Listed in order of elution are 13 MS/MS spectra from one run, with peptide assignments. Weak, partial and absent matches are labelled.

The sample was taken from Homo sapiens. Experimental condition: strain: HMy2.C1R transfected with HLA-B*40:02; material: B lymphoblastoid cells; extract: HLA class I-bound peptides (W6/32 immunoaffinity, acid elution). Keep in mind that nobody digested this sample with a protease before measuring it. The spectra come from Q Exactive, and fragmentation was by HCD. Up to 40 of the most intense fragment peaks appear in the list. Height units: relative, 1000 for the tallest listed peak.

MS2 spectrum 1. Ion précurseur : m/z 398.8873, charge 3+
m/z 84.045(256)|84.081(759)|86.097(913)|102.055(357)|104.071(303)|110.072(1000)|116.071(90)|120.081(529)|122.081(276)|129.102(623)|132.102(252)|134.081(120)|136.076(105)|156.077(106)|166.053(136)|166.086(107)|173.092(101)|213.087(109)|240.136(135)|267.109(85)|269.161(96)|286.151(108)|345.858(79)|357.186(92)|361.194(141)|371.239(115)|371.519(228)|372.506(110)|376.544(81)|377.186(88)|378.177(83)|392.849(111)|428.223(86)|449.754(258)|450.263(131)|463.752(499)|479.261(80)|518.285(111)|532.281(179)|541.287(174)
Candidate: no confident match
Neutral mass: 1193.640 Da

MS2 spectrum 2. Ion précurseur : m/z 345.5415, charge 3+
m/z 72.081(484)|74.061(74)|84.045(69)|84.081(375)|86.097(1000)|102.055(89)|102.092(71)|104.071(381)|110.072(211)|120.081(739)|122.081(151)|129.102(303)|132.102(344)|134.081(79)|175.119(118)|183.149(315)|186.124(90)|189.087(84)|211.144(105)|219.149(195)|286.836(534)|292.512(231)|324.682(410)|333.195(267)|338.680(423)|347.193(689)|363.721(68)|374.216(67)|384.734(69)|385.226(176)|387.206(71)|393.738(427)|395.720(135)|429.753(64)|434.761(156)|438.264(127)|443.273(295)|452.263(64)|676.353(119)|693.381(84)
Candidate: KERAAHPLL - moderate, 75%
Neutral mass: 1033.603 Da
Ions assigned: 84.045 Imm-E-H2O | 84.081 Imm-K-NH3 | 86.097 Imm-L/I | 102.055 Imm-E | 110.072 Imm-H | 132.102 y_1 | 338.680 b_6-NH3++ | 347.193 b_6++ | 387.206 b_7-NH3++ | 395.720 b_7++ | 452.263 b_8++ | 676.353 b_6-NH3 | 693.381 b_6

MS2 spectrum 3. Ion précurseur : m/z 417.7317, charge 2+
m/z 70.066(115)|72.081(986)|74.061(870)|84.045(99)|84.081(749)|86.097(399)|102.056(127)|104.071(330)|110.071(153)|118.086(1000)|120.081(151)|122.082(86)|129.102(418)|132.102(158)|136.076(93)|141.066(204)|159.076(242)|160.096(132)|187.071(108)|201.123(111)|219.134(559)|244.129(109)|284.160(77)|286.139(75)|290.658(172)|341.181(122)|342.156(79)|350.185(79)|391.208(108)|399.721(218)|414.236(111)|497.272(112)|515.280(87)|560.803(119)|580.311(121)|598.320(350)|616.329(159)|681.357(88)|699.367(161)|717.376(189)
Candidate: KDAVTTTV - strong, 95%
Matched intensity: 63%; Neutral mass: 833.449 Da
Ions assigned: 72.081 Imm-V | 74.061 Imm-T | 84.081 Imm-K-NH3 | 118.086 y_1 | 159.076 internal DA-CO | 187.071 internal DA | 201.123 y_2-H2O | 219.134 y_2 | 244.129 b_2 | 286.139 internal DAV | 350.185 b_7-H2O++ | 414.236 b_4 | 497.272 b_5-H2O | 515.280 b_5 | 598.320 b_6-H2O | 616.329 b_6 | 699.367 b_7-H2O | 717.376 b_7

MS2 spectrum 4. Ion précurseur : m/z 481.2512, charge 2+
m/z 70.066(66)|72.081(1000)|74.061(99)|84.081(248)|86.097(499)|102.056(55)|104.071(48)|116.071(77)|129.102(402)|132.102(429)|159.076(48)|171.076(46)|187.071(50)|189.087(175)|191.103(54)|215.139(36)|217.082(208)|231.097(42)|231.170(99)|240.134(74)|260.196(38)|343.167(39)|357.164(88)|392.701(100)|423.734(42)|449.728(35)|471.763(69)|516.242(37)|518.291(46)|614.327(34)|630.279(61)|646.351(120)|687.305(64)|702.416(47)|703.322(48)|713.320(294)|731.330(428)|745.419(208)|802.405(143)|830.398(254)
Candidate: SEREASAVL - weak, 60% or RETEGGTVL - very weak, 20%
Different peptides fit this precursor.
Neutral mass: 960.488 Da
Ions assigned (best match): 72.081 Imm-V | 86.097 Imm-L/I | 102.056 Imm-E | 132.102 y_1 | 159.076 internal AS | 189.087 a_2 | 217.082 b_2 | 231.170 y_2 | 357.164 b_7-H2O++ | 713.320 b_7-H2O | 731.330 b_7 | 745.419 y_7 | 802.405 a_8 | 830.398 b_8

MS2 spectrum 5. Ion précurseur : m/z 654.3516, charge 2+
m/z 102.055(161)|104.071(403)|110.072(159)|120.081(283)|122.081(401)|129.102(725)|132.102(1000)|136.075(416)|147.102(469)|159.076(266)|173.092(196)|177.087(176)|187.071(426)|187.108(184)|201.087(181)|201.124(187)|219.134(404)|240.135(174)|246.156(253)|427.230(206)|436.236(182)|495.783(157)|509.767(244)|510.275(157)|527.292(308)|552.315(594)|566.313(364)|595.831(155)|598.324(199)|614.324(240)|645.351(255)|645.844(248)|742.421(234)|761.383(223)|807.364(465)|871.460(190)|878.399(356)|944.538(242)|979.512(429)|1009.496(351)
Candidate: RELQSKEFLSA - strong, 95%
Matched intensity: 29%; Neutral mass: 1306.689 Da
Ions assigned: 102.055 Imm-E | 120.081 Imm-F | 159.076 y_2-H2O | 177.087 y_2 | 427.230 b_7-H2O++ | 436.236 b_7++ | 509.767 b_8++ | 510.275 b_4-NH3 | 527.292 b_4 | 566.313 b_9++ | 614.324 b_5 | 645.351 parent-H2O++ | 645.844 parent-NH3++ | 742.421 b_6 | 871.460 b_7

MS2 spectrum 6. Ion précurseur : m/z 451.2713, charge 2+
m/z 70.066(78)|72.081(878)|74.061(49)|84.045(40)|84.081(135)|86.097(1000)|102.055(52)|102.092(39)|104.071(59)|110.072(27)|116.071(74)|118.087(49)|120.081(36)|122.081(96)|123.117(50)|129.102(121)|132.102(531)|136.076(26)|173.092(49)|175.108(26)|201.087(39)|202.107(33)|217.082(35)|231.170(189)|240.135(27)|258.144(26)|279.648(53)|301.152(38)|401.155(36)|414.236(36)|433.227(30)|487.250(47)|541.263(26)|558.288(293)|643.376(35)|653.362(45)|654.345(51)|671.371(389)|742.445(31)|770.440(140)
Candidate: KETQALVL - strong, 90%
Matched intensity: 82%; Neutral mass: 900.528 Da
Ions assigned: 72.081 Imm-V | 74.061 Imm-T | 84.045 Imm-E-H2O | 84.081 Imm-K-NH3 | 86.097 Imm-L/I | 102.055 Imm-E | 132.102 y_1 | 231.170 y_2 | 240.135 b_2-H2O | 258.144 b_2 | 279.648 b_5++ | 301.152 internal TQA | 414.236 internal TQAL | 487.250 b_4 | 541.263 b_5-NH3 | 558.288 b_5 | 643.376 a_6 | 653.362 b_6-H2O | 654.345 b_6-NH3 | 671.371 b_6 | 742.445 a_7 | 770.440 b_7

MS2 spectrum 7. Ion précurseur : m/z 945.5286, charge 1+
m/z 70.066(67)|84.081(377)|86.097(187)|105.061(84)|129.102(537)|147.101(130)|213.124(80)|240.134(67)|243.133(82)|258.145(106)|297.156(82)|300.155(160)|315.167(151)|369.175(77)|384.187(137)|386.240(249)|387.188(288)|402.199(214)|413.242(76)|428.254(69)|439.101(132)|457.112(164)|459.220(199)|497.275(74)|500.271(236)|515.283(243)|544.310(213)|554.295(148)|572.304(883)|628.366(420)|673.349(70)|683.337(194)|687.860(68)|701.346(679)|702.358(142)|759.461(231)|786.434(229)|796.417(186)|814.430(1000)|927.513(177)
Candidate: GEKSGIEIL - very strong, 99%
Matched intensity: 71%; Neutral mass: 944.521 Da
Ions assigned: 84.081 Imm-K-NH3 | 86.097 Imm-L/I | 240.134 internal EK-H2O | 243.133 internal IE | 258.145 internal EK | 300.155 internal GIE | 315.167 b_3 | 384.187 b_4-H2O | 386.240 internal KSGI | 387.188 internal SGIE | 402.199 b_4 | 413.242 internal GIEI | 459.220 b_5 | 544.310 a_6 | 554.295 b_6-H2O | 572.304 b_6 | 673.349 a_7 | 683.337 b_7-H2O | 701.346 b_7 | 759.461 y_7 | 786.434 a_8 | 796.417 b_8-H2O | 814.430 b_8 | 927.513 parent-H2O

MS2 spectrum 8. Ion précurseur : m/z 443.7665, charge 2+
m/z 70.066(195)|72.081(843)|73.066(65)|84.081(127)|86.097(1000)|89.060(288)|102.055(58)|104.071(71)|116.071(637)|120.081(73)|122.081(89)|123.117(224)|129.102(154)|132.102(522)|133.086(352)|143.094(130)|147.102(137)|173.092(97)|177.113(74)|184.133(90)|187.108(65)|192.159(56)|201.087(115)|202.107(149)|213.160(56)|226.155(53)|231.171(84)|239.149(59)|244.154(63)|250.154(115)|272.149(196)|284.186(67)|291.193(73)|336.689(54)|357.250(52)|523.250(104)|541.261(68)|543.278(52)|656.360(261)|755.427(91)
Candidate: none found
Neutral mass: 885.518 Da

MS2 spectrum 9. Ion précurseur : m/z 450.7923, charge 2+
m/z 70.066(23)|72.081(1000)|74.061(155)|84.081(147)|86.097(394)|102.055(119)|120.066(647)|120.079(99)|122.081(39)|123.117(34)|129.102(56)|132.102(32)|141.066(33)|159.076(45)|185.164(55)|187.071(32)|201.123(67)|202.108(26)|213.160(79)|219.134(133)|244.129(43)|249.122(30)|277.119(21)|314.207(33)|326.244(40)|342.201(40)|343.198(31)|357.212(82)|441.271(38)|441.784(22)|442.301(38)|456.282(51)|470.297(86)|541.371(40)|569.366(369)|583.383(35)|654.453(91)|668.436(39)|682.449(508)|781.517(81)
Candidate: KDIIVLVT - strong, 95%
Matched intensity: 87%; Neutral mass: 899.570 Da
Ions assigned: 72.081 Imm-V | 74.061 Imm-T | 84.081 Imm-K-NH3 | 86.097 Imm-L/I | 102.055 y_1-H2O | 120.066 y_1 | 185.164 internal IV-CO | 201.123 y_2-H2O | 213.160 internal IV | 219.134 y_2 | 244.129 b_2 | 314.207 y_3-H2O | 326.244 internal IIV | 342.201 internal DII | 357.212 b_3 | 441.271 internal DIIV | 441.784 parent-H2O++ | 442.301 a_4 | 470.297 b_4 | 541.371 a_5 | 569.366 b_5 | 654.453 a_6 | 682.449 b_6 | 781.517 b_7

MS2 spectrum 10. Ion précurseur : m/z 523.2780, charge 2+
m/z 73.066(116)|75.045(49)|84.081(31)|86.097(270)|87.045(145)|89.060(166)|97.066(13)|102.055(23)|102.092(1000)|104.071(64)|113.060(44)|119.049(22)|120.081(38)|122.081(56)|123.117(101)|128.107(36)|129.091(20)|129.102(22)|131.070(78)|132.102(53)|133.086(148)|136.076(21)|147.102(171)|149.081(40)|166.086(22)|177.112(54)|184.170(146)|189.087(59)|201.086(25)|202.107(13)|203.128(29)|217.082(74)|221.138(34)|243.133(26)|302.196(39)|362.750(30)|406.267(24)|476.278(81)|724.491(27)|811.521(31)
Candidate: unassigned
Neutral mass: 1044.541 Da

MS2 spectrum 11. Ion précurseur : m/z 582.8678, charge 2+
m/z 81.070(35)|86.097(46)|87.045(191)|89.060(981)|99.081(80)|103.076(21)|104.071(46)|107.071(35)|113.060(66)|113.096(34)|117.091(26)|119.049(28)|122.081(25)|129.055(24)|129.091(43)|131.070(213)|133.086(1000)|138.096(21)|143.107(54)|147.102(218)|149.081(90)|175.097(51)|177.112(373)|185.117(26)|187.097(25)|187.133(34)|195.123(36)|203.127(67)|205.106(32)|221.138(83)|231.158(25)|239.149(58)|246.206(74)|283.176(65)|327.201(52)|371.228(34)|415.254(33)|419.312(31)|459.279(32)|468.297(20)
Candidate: no peptide assigned
Neutral mass: 1163.721 Da

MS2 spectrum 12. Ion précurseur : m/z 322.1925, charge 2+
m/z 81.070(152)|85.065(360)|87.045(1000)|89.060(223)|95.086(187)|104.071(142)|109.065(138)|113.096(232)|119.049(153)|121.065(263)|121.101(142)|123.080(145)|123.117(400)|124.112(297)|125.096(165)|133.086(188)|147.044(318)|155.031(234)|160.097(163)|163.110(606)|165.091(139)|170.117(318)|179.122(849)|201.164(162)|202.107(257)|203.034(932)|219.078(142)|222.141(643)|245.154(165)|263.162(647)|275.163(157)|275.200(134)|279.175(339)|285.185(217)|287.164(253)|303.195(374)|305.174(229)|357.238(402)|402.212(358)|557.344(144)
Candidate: none found
Neutral mass: 642.370 Da

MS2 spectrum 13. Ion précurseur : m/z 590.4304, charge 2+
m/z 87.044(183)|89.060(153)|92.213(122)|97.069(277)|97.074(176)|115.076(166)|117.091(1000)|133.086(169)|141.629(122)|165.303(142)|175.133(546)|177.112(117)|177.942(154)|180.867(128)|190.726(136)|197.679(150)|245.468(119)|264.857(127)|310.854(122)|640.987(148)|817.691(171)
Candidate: no reliable match
Neutral mass: 1178.846 Da